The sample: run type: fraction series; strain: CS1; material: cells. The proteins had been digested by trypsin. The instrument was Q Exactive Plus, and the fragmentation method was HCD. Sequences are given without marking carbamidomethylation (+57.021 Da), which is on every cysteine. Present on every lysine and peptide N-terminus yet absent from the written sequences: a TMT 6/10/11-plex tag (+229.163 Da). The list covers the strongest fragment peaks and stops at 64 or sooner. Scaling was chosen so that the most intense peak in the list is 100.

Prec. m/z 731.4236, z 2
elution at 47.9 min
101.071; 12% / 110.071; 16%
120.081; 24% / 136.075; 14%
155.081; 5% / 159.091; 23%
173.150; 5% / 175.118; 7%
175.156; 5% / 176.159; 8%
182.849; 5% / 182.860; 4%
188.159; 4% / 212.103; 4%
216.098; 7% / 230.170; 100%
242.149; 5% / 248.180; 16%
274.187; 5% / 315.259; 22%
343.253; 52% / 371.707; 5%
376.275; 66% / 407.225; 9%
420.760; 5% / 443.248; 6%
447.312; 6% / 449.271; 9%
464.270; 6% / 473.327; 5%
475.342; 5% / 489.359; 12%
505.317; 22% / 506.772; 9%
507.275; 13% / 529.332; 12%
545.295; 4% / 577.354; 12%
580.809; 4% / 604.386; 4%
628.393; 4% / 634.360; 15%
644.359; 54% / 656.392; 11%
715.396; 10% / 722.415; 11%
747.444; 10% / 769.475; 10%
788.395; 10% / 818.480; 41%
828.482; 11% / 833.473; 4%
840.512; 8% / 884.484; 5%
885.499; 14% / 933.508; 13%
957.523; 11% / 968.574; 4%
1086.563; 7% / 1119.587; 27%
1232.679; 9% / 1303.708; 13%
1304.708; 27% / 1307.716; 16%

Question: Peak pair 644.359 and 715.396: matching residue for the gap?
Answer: Peak-to-peak difference 71.037; matches alanine (A), residue mass 71.037.

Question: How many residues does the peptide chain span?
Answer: Number of residues: 8.

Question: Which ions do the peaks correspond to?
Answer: 159.091 (imm W); 230.170 (whole tag); 315.259 (a1); 343.253 (b1); 376.275 (y1); 505.317 (y2); 529.332 (b2); 634.360 (y3); 644.359 (b3); 715.396 (b4); 722.415 (parent-H2O^2); 747.444 (y4); 818.480 (y5); 828.482 (b5); 933.508 (y6); 957.523 (b6); 1086.563 (b7); 1119.587 (y7)

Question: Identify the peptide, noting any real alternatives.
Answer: LWDALQ[+0.9840]EK (confidence 99%)

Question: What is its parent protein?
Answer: Adenylate kinase (adk, A0A6P1ZIH6), residues 95 to 102.

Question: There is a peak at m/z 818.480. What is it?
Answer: Ion: y5. m/z: 818.480. Corresponds to the last 5 residues (ALQEK), charge 1+.

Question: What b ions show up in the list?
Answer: b1, b2, b3, b4, b5, b6 and b7.

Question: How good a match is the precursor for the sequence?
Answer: Since the calculated m/z is 731.4213, the error works out to +3.1 ppm.